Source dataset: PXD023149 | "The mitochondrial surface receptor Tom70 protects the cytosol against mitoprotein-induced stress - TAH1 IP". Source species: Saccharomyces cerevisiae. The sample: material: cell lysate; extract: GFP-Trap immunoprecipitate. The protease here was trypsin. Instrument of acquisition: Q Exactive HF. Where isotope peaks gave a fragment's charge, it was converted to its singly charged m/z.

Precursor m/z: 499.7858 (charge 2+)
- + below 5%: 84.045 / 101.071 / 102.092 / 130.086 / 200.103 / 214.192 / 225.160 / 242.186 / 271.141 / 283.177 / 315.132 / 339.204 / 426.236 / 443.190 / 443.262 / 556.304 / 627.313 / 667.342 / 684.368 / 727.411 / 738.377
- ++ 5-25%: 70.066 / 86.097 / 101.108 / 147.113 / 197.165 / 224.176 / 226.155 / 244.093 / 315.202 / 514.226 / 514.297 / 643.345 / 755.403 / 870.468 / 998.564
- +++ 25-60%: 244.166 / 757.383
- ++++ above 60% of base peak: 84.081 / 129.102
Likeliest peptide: no confident match